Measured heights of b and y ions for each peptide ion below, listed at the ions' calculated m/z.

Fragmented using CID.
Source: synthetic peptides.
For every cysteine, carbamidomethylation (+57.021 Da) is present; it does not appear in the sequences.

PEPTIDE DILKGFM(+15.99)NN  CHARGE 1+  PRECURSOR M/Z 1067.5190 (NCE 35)
342.202 [10] b3,
394.139 [8] y3,
470.297 [11] b4,
527.319 [15] b5,
541.208 [5] y4,
598.229 [20] y5,
674.387 [57] b6,
726.324 [100] y6,
821.423 [40] b7,
839.408 [99] y7,
935.466 [96] b8,
952.492 [81] y8

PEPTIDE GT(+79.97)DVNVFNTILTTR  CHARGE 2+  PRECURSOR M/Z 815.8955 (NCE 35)
276.167 [5] y2,
354.070 [2] b3,
377.214 [22] y3,
453.138 [7] b4,
490.298 [36] y4,
567.181 [3] b5,
589.830 [2] y10^2,
603.382 [13] y5,
639.364 [4] y11^2,
666.249 [19] b6,
696.878 [2] y12^2,
704.430 [15] y6,
787.385 [44] y13^2,
818.473 [2] y7,
927.361 [4] b8,
965.541 [100] y8,
1028.408 [3] b9,
1064.610 [14] y9,
1141.493 [8] b10,
1178.653 [25] y10,
1254.577 [4] b11,
1277.721 [1] y11,
1456.672 [2] b13

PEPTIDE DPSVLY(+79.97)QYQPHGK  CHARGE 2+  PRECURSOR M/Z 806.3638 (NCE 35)
300.119 [2] b3,
341.193 [4] y3,
399.187 [3] b4,
438.246 [35] y4,
512.271 [12] b5,
550.732 [2] y8^2,
566.305 [10] y5,
607.274 [4] y9^2,
656.808 [10] y10^2,
700.324 [32] y11^2,
704.800 [2] b11^2,
729.368 [13] y6,
733.311 [5] b12^2,
748.850 [100] y12^2,
755.301 [15] b6,
857.426 [12] y7,
883.360 [9] b7,
1046.423 [21] b8,
1100.456 [41] y8,
1174.482 [40] b9,
1213.540 [43] y9,
1312.609 [4] y10,
1399.641 [3] y11,
1408.593 [6] b11,
1465.615 [3] b12

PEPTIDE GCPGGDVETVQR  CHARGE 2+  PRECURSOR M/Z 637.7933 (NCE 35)
218.059 [2] b2,
303.178 [1] y2,
503.294 [2] y4,
529.267 [100] y10^2,
632.336 [2] y5,
731.405 [2] y6,
772.293 [1] b8,
846.432 [1] y7,
903.453 [2] y8,
960.474 [1] y9,
1057.527 [15] y10

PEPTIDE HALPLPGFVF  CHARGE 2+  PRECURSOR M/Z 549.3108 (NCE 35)
166.086 [4] y1,
265.155 [7] y2,
322.187 [2] b3,
417.237 [20] b8^2,
466.771 [100] b9^2,
532.324 [44] b5,
566.297 [38] y5,
686.398 [2] b7,
776.434 [2] y7,
833.467 [20] b8,
932.535 [11] b9

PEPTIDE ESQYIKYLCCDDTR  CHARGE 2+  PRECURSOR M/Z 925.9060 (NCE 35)
276.167 [23] y2,
345.140 [5] b3,
391.194 [8] y3,
506.221 [2] y4,
508.204 [12] b4,
593.284 [4] b9^2,
615.766 [6] y9^2,
621.288 [11] b5,
666.251 [10] y5,
672.308 [6] y10^2,
749.383 [2] b6,
753.839 [12] y11^2,
817.869 [6] y12^2,
826.282 [39] y6,
861.385 [23] y13^2,
912.446 [11] b7,
939.366 [49] y7,
1025.530 [12] b8,
1102.429 [100] y8,
1185.561 [3] b9,
1230.524 [75] y9,
1343.608 [21] y10,
1345.592 [4] b10,
1460.618 [9] b11,
1506.672 [6] y11,
1575.645 [38] b12

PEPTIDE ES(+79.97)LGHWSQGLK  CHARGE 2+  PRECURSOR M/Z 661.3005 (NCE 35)
260.197 [8] y2,
266.658 [6] y5^2,
297.048 [4] b2,
317.218 [18] y3,
359.698 [5] y6^2,
395.650 [2] b6^2,
410.132 [3] b3,
428.227 [19] y7^2,
439.166 [7] b7^2,
445.277 [16] y4,
456.738 [24] y8^2,
467.154 [4] b4,
503.195 [3] b8^2,
513.280 [100] y9^2,
531.706 [21] b9^2,
532.309 [65] y5,
588.248 [16] b10^2,
596.779 [37] y10^2,
718.388 [50] y6,
790.292 [10] b6,
855.447 [12] y7,
877.324 [2] b7,
912.469 [29] y8,
1005.383 [8] b8,
1025.553 [4] y9,
1062.404 [2] b9,
1175.488 [16] b10,
1192.551 [3] y10

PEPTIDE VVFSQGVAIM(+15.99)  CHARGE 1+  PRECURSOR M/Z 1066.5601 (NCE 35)
449.243 [2] y4,
506.264 [5] y5,
561.303 [3] b5,
618.325 [7] b6,
634.323 [7] y6,
717.393 [27] b7,
721.355 [9] y7,
788.430 [40] b8,
868.423 [17] y8,
901.514 [100] b9